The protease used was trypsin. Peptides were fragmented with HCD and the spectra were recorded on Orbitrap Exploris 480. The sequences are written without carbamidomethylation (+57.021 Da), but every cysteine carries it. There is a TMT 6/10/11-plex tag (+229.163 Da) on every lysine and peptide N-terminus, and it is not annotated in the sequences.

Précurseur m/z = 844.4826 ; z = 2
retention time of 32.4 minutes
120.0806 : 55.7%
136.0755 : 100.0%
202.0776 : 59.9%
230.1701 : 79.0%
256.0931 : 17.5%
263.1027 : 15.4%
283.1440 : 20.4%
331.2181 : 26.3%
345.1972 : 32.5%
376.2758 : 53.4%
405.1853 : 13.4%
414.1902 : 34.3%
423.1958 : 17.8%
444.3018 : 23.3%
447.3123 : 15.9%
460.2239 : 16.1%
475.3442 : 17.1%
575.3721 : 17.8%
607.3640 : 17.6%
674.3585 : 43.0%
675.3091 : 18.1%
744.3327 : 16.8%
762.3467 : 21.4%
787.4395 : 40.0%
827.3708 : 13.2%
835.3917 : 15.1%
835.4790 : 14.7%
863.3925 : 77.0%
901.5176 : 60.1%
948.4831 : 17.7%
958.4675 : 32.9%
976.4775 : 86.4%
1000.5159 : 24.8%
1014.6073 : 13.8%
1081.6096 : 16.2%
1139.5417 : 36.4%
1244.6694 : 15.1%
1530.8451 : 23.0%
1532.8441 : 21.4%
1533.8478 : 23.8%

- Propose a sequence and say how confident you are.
  #1 DISELPEAEVK [0.98]

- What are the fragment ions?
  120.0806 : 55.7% ?
136.0755 : 100.0% ?
202.0776 : 59.9% ?
230.1701 : 79.0% intact tag
256.0931 : 17.5% ?
263.1027 : 15.4% ?
283.1440 : 20.4% ?
331.2181 : 26.3% ?
345.1972 : 32.5% b1
376.2758 : 53.4% y1
405.1853 : 13.4% ?
414.1902 : 34.3% ?
423.1958 : 17.8% ?
444.3018 : 23.3% ?
447.3123 : 15.9% ?
460.2239 : 16.1% ?
475.3442 : 17.1% y2
575.3721 : 17.8% ?
607.3640 : 17.6% ?
674.3585 : 43.0% b4
675.3091 : 18.1% ?
744.3327 : 16.8% ?
762.3467 : 21.4% ?
787.4395 : 40.0% b5
827.3708 : 13.2% ?
835.3917 : 15.1% ?
835.4790 : 14.7% precursor-H2O^2
863.3925 : 77.0% ?
901.5176 : 60.1% y6
948.4831 : 17.7% ?
958.4675 : 32.9% ?
976.4775 : 86.4% ?
1000.5159 : 24.8% ?
1014.6073 : 13.8% y7
1081.6096 : 16.2% ?
1139.5417 : 36.4% ?
1244.6694 : 15.1% ?
1530.8451 : 23.0% ?
1532.8441 : 21.4% ?
1533.8478 : 23.8% ?

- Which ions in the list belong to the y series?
  y1, y2, y6 and y7.

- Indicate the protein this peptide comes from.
  inorganic diphosphatase (EU348_21660, A0A411DTH3, Chryseobacterium indologenes), residues 146 to 156 (not unique: other genes encoding it, 3).

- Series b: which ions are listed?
  b1, b4 and b5.

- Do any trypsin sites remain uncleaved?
  Zero.